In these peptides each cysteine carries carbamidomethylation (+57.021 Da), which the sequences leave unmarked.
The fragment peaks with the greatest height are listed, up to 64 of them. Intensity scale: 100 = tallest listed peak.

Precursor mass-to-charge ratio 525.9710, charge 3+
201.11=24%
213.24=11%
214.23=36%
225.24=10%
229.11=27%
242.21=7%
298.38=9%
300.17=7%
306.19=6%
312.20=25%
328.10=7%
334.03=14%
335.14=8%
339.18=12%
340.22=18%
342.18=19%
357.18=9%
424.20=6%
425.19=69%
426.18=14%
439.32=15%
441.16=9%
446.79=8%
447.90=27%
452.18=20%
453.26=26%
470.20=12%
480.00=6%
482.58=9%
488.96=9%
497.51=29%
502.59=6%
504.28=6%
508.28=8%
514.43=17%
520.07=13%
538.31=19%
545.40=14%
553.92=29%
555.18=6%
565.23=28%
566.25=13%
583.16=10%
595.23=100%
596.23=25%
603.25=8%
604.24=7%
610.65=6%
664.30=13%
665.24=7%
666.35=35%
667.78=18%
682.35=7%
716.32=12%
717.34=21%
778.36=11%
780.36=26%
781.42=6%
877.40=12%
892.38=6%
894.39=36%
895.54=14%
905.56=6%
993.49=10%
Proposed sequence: QIDILVNNAGIIHR, 99%
Mods: none | Chemical formula: C69H118N22O20 | Monoisotopic mass: 1574.8893 Da | Precursor error: +1.2 ppm | Explained intensity: 64% | Bonds covered: 11 of 13 | Protein match: 2-dehydro-3-deoxy-D-gluconate 5-dehydrogenase (kduD, P50842) | Residues: 87-100
Fragment assignments:
- y3++, 213.24
- a2+, 214.23
- b2+, 242.21
- y2+, 312.20
- b3-H2O+, 339.18
- b3+, 357.18
- y3+, 425.19
- y3+ isotope, 426.18
- b8-H2O++, 446.79
- y8++, 447.90
- b4-H2O+, 452.18
- b4+, 470.20
- y9++, 497.51
- y4+, 538.31
- y10++, 553.92
- b5-H2O+, 565.23
- b5+, 583.16
- y5+, 595.23
- y5+ isotope, 596.23
- b6-H2O+, 664.30
- y6+, 666.35
- y12++, 667.78
- b6+, 682.35
- b7-H2O+, 778.36
- y7+, 780.36
- y7+ isotope, 781.42
- y8-NH3+, 877.40
- b8-H2O+, 892.38
- y8+, 894.39
- y8+ isotope, 895.54
- y9+, 993.49

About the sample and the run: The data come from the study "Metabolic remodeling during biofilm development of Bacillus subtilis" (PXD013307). Organism: Bacillus subtilis subsp. subtilis NCIB 3610 = ATCC 6051 = DSM 10. Sample details: strain: NCIB 3610; material: pellicle biofilm cells; time: 28 h. Protein cleavage by trypsin. Fragment ions were generated by HCD. Fragment tolerance: 0.5 m/z.